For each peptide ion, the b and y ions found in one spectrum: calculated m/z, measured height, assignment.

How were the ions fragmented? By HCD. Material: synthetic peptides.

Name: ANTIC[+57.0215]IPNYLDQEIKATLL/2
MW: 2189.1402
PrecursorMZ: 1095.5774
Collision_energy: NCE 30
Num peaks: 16
186.087 26 b2
245.186 4 y2
287.135 79 b3
400.219 24 b4
545.366 38 y5
560.250 24 b5
658.450 12 y6
673.334 10 b6
759.414 6 y13^2
915.551 5 y8
1030.578 10 y9
1143.662 5 y10
1420.768 5 y12
1517.821 100 y13
1630.905 11 y14
1790.936 15 y15

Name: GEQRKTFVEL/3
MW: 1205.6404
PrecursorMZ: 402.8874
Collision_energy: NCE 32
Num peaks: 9
132.102 100 y1
187.071 17 b2
350.690 8 b6^2
424.225 13 b7^2
471.231 16 b4
473.759 6 b8^2
599.326 11 b5
700.374 10 b6
847.442 8 b7

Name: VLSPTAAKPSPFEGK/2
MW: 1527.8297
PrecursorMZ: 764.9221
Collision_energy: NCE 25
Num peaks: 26
147.113 2 y1
204.134 11 y2
213.160 13 b2
300.192 8 b3
333.177 2 y3
498.292 1 b5
566.803 3 y11^2
569.329 4 b6
577.298 5 y5
615.330 86 y12^2
640.366 5 b7
658.846 100 y13^2
664.330 1 y6
715.388 10 y14^2
761.383 23 y7
768.461 4 b8
889.478 10 y8
952.546 2 b10
960.515 10 y9
1031.552 5 y10
1132.600 3 y11
1196.667 2 b12
1229.652 21 y12
1316.684 12 y13
1325.710 8 b13
1382.731 1 b14

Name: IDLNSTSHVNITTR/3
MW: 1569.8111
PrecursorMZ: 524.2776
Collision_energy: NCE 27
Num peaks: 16
175.119 26 y1
229.118 71 b2
342.202 9 b3
377.214 10 y3
420.738 12 y7^2
464.254 7 y8^2
514.778 12 y9^2
558.294 46 y10^2
597.809 12 b11^2
604.341 21 y5
615.315 53 y11^2
671.857 68 y12^2
703.410 12 y6
729.371 100 y13^2
840.469 10 y7
927.501 8 y8

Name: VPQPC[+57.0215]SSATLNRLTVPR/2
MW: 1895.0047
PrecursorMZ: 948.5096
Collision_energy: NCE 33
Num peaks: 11
175.119 23 y1
197.128 11 b2
272.172 53 y2
325.187 25 b3
371.240 9 y3
472.288 8 y4
585.372 19 y5
786.420 86 y14^2
812.927 8 b15^2
850.449 20 y15^2
898.975 100 y16^2

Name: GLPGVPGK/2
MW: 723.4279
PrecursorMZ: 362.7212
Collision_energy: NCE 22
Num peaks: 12
147.113 1 y1
171.113 5 b2
204.134 1 y2
268.166 1 b3
277.668 100 y6^2
301.187 9 y3
325.187 1 b4
334.211 1 y7^2
400.255 1 y4
424.255 1 b5
457.277 4 y5
554.330 24 y6

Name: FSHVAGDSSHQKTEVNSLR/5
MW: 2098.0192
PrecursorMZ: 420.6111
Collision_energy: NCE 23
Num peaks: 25
175.119 19 y1
188.121 5 y3^2
236.121 6 b4^2
271.640 6 b5^2
288.203 23 y2
357.664 9 b7^2
372.167 62 b3
375.235 100 y3
385.172 5 b11^3
404.555 16 y10^3
433.565 7 y11^3
462.576 52 y12^3
471.235 22 b4
500.918 15 y13^3
504.567 8 b14^3
519.925 92 y14^3
537.590 29 b15^3
537.799 8 y9^2
543.604 90 y15^3
576.627 46 y16^3
588.346 28 y5
606.328 22 y10^2
714.321 7 b7
779.384 23 y14^2
814.903 16 y15^2

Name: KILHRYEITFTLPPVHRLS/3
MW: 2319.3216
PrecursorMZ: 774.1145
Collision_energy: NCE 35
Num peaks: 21
106.050 3 y1
110.071 32 imm. H
242.186 8 b2
354.711 16 y6^2
375.235 6 y3
403.238 44 y7^2
470.772 8 b7^2
512.294 9 y4
527.314 10 b8^2
577.838 6 b9^2
611.362 5 y5
651.372 14 b10^2
701.896 11 b11^2
708.415 40 y6
758.438 4 b12^2
805.468 100 y7
918.552 9 y8
940.536 6 b7
983.536 4 y16^2
1019.600 6 y9
1040.078 8 y17^2

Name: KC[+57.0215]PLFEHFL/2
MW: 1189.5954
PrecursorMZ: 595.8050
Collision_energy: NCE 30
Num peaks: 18
132.102 3 y1
279.170 22 y2
289.133 52 b2
386.186 2 b3
416.229 31 y3
451.742 7 y7^2
456.723 57 b7^2
499.270 3 b4
530.258 15 b8^2
531.758 13 y8^2
545.272 8 y4
646.338 3 b5
692.340 14 y5
775.381 21 b6
805.424 7 y6
902.477 100 y7
912.440 18 b7
1062.508 20 y8

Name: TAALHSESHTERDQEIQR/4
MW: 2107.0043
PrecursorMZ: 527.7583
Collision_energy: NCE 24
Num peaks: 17
173.092 21 b2
244.129 8 b3
466.896 20 y11^3
467.723 4 b9^2
518.246 3 b10^2
521.910 6 b14^3
538.920 13 y13^3
584.607 38 y14^3
587.794 8 y9^2
622.301 25 y15^3
645.980 100 y16^3
660.818 3 b12^2
669.659 14 y17^3
699.840 6 y11^2
710.347 5 b7
807.877 9 y13^2
876.406 5 y14^2

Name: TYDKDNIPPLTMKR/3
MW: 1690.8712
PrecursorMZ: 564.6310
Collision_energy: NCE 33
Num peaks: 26
175.119 19 y1
265.118 7 b2
268.155 2 y4^2
303.214 2 y2
324.697 1 y5^2
369.159 3 b6^2
373.223 28 y6^2
380.145 3 b3
421.749 100 y7^2
425.701 1 b7^2
434.254 4 y3
474.227 3 b8^2
508.240 3 b4
522.753 1 b9^2
535.302 21 y4
535.313 21 y9^2
623.267 5 b5
648.386 17 y5
656.874 2 y11^2
714.387 3 y12^2
737.310 34 b6
745.439 98 y6
842.492 57 y7
850.394 25 b7
947.447 1 b8
1069.619 1 y9

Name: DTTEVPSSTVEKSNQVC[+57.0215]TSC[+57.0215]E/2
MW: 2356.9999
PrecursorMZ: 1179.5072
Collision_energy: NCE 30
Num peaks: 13
217.082 12 b2
308.091 67 y2
318.130 7 b3
395.123 27 y3
447.172 100 b4
496.171 20 y4
546.241 41 b5
656.201 44 y5
755.270 13 y6
906.891 53 y16^2
956.425 8 y17^2
1212.498 11 y10
1341.541 11 y11

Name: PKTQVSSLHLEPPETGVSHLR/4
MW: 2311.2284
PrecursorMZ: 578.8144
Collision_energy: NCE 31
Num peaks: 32
175.119 22 y1
226.155 41 b2
228.134 8 b4^2
256.651 18 y4^2
257.149 6 y7^3
288.203 8 y2
306.185 6 y5^2
327.203 8 b3
334.696 16 y6^2
385.219 31 y7^2
425.262 14 y3
439.910 21 b12^3
489.772 18 b9^2
491.260 8 y13^3
498.267 19 y9^2
512.294 75 y4
515.275 7 b14^3
546.793 100 y10^2
610.835 42 b11^2
659.362 42 b12^2
668.384 36 y6
696.367 24 y19^3
739.066 10 y20^3
769.432 38 y7
772.409 30 b14^2
841.478 11 b8
851.444 28 b16^2
898.474 12 y8
929.495 10 y17^2
995.527 22 y9
1092.580 11 y10
1220.663 12 b11

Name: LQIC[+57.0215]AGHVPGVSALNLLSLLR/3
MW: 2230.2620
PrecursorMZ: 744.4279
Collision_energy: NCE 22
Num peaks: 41
175.119 18 y1
242.150 55 b2
288.203 17 y2
355.234 14 b3
401.287 21 y3
414.769 4 y7^2
440.229 13 b8^2
471.311 7 y8^2
488.319 81 y4
506.829 5 y9^2
517.266 9 b10^2
550.345 10 y10^2
566.800 39 b11^2
601.403 83 y5
610.316 30 b12^2
645.835 56 b13^2
676.917 58 y13^2
702.377 57 b14^2
714.487 35 y6
726.451 5 y14^2
759.398 77 b15^2
780.382 8 b7
815.940 97 b16^2
823.491 6 y16^2
828.530 100 y7
859.010 8 y17^2
872.482 43 b17^2
879.451 36 b8
915.998 12 b18^2
939.025 38 y18^2
941.614 38 y8
972.540 8 b19^2
995.567 90 y19^2
1012.651 14 y9
1029.082 10 b20^2
1099.683 27 y10
1132.593 16 b11
1219.625 7 b12
1290.662 9 b13
1352.826 11 y13
1403.746 5 b14